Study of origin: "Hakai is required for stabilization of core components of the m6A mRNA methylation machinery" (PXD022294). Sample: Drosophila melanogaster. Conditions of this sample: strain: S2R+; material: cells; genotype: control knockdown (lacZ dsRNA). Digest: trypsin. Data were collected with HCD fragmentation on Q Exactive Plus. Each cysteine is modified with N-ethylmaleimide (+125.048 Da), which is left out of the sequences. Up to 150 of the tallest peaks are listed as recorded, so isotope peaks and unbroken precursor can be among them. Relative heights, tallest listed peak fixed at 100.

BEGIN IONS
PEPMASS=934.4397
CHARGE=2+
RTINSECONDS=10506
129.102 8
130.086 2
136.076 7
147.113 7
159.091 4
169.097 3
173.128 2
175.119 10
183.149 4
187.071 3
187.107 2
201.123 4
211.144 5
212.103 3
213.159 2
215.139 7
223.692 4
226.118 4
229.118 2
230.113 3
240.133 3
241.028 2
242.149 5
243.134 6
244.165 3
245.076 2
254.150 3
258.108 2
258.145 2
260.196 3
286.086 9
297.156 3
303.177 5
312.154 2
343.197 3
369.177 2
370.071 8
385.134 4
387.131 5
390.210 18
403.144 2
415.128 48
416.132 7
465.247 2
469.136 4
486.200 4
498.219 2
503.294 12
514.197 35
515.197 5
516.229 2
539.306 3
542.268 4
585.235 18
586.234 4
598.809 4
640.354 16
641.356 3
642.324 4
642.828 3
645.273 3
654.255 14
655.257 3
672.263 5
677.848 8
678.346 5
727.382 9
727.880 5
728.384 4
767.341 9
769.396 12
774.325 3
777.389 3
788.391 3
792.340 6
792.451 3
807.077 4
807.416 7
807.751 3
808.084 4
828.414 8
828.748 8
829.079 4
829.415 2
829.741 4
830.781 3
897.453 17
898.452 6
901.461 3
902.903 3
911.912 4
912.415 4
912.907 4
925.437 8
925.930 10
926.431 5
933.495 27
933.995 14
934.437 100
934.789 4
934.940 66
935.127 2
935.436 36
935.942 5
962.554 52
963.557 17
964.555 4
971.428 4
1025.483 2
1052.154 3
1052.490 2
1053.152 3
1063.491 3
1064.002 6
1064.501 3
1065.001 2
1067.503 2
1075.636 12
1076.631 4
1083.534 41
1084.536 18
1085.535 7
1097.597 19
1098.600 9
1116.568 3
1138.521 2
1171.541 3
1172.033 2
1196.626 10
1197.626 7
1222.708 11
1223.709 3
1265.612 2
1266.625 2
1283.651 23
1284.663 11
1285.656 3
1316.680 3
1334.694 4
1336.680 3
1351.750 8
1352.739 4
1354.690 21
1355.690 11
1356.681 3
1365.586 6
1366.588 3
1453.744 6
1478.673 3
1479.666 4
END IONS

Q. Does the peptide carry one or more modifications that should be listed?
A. None to report.

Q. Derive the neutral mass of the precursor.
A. 1866.865 Da, i.e. (m/z − 1.00728) × 2.

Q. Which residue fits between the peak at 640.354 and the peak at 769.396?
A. Observed 129.042, residue mass 129.043, matched to glutamate (E).

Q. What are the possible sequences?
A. CGEVASIWQEHLSQR [99%]

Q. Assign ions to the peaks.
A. 159.091 = Imm-W | 173.128 = internal SI-CO | 175.119 = y1 | 187.071 = internal GE | 201.123 = internal SI | 229.118 = internal EV | 230.113 = internal QE-CO | 240.133 = internal VAS-H2O | 258.108 = internal QE | 258.145 = internal VAS | 286.086 = b2 | 303.177 = y2 | 387.131 = a3 | 390.210 = y3 | 415.128 = b3 | 416.132 = b3 isotope | 486.200 = a4 | 503.294 = y4 | 514.197 = b4 | 515.197 = b4 isotope | 542.268 = y8^2 | 585.235 = b5 | 586.234 = b5 isotope | 598.809 = y9^2 | 640.354 = y5 | 641.356 = y5 isotope | 642.324 = y10^2 | 642.828 = y10^2 isotope | 654.255 = b6-H2O | 655.257 = b6-H2O isotope | 672.263 = b6 | 677.848 = y11^2 | 678.346 = y11^2 isotope | 727.382 = y12^2 | 727.880 = y12^2 isotope | 728.384 = y12^2 2nd isotope | 767.341 = b7-H2O | 769.396 = y6 | 897.453 = y7 | 898.452 = y7 isotope | 925.437 = precursor-H2O^2 | 934.437 = precursor^2 | 934.940 = precursor^2 isotope | 935.436 = precursor^2 2nd isotope | 935.942 = precursor^2 3rd isotope | 971.428 = b8 | 1083.534 = y8 | 1084.536 = y8 isotope | 1085.535 = y8 2nd isotope | 1196.626 = y9 | 1197.626 = y9 isotope | 1283.651 = y10 | 1284.663 = y10 isotope | 1285.656 = y10 2nd isotope | 1336.680 = y11-H2O | 1354.690 = y11 | 1355.690 = y11 isotope | 1365.586 = b11 | 1366.588 = b11 isotope | 1453.744 = y12 | 1478.673 = b12 | 1479.666 = b12 isotope

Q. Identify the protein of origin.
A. Protein lava lamp (lva, Q8MSS1), residues 2461 to 2475.

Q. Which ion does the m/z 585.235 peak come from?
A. The peak at m/z 585.235 comes from b5, that is, the first 5 residues (CGEVA), charge 1+.

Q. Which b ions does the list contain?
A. b2, b3, b4, b5, b6, b8, b11 and b12.